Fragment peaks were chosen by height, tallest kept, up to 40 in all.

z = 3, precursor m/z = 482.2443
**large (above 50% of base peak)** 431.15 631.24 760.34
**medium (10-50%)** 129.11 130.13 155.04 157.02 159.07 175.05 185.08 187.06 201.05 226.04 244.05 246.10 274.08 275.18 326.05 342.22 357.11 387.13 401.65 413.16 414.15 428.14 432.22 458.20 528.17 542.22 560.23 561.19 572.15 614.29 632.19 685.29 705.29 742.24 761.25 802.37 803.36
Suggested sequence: KDIAWAEAEQQR
How sure: 99%
Competing matches: -
Calculated monoisotopic mass: 1443.7106 Da | Explained intensity: 52% | Backbone bonds with an ion: 10 of 11 | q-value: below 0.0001 | Source protein: Glycosyl transferase, family 9 (Tery_0610, Q118M0) | Residues whose order the peaks leave open: K1-D2
Assigned peaks: y5 631.24, y3 431.15, y6 760.34, y4 560.23, y1 175.05, imm(W) 159.07, y5 13C 632.19, b4 428.14, b5 614.29, b6 685.29, b2 244.05, y4-18 542.22, y6 13C 761.25, b2-18 226.04, b3 357.11, y3-18 413.16, y1-18 157.02, y3 13C 432.22, b10^2 572.15

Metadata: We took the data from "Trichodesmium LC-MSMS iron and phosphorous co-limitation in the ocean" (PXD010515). The analysed material came from Trichodesmium erythraeum IMS101. Proteins extracted, embedded in polyacrylamide tube gel, reduced, alkylated, trypsin digested, peptides extracted; label-free LC-MS/MS on Orbitrap Fusion. The digest was prepared with trypsin. Instrument | Orbitrap Fusion. Fragments were measured at unit resolution, so match them within 0.5 m/z.